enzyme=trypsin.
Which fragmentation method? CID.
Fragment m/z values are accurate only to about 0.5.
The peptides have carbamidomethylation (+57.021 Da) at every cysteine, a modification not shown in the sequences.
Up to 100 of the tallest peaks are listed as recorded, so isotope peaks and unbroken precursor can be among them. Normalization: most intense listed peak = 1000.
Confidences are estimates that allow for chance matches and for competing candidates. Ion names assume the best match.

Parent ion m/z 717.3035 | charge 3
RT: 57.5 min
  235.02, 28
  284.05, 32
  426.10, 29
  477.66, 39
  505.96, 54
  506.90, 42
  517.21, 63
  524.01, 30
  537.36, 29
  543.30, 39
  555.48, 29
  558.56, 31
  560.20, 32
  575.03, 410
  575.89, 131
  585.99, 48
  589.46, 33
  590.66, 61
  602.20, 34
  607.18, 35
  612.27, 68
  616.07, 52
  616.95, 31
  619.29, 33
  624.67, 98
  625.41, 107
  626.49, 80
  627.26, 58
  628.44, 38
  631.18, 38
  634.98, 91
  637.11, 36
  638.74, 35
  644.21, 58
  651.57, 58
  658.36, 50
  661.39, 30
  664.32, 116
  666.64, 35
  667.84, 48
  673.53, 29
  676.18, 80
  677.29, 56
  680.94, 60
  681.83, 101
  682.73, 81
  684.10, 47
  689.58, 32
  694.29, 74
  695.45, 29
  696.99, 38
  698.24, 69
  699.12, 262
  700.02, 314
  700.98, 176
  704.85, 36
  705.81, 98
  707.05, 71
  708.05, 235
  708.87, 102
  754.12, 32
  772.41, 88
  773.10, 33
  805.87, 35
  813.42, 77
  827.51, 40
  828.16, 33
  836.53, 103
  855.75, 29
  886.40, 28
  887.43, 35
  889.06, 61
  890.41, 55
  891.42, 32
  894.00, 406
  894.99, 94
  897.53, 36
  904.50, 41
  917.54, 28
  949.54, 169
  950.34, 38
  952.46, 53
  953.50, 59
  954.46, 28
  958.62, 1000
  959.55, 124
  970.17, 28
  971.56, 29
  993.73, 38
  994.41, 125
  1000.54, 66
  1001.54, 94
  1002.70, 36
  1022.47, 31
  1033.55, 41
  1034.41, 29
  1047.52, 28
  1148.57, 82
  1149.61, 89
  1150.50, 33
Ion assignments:
904.50,y8
1033.55,y9 +E
664.32,y11^2 +FF
836.53,y14^2 +QDT
894.00,y15^2 +D
958.62,y16^2 +E
994.41,y17^2 +A
235.02,b2 +YA
607.18,b5 +EDQ
705.81,y12-H2O^2
949.54,y16-H2O^2
772.41,y13^2 or y7-NH3
1034.41,y9 13C
Top candidate: YAEDQDTFFEDYAEAHAK 99%
Molecular formula: C96H128N22O35
Theoretical neutral mass: 2148.8912 Da
Precursor error: -1.2 ppm
Intensity explained: 29%
Cleavages seen: 8 of 17
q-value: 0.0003
Measured neutral mass: 2148.889 Da
Stretches of unproven order: D6-T7, D11-K18